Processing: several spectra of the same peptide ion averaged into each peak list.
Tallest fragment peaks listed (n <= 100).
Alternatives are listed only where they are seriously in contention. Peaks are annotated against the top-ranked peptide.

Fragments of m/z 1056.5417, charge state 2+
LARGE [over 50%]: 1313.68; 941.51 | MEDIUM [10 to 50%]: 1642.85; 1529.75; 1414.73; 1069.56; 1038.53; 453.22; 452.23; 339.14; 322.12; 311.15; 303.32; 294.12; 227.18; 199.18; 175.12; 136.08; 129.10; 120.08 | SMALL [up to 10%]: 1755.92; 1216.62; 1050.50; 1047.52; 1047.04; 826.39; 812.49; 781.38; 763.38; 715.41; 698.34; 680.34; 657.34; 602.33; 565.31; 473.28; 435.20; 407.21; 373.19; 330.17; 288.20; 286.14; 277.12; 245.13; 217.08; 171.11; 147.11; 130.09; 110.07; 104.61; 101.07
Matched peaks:
ion	m/z
y1	175.12
y2	288.20
y4	473.28
y5	602.33
y6	715.41
y8	941.51
y9	1069.56
y10	1216.62
y11	1313.68
y11(2+)	657.34
y12	1414.73
y13	1529.75
y14	1642.85
y15	1755.92
b5	698.34
b2-18	339.14
b3-18	452.23
b4-18	565.31
b5-18	680.34
b6-18	781.38
internal II-28	199.18
internal DT	217.08
internal II	227.18
internal PF	245.13
internal IDT	330.17
internal PFQ	373.19
imm(Q)	101.07
imm(F)	120.08
Peptide call: (ac)-QWIIDTPFQPELENAIR
Match confidence: 99%
Mods: acetylation on the N-terminus; Calculated mass: 2111.0688 Da; Matched intensity: 71%; Bond coverage: 13 of 16; From protein: Phosphoenolpyruvate synthase (ppsA, P23538); Position in protein: 93-109

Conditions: organism=Escherichia coli. The experiment used HCD for fragmentation.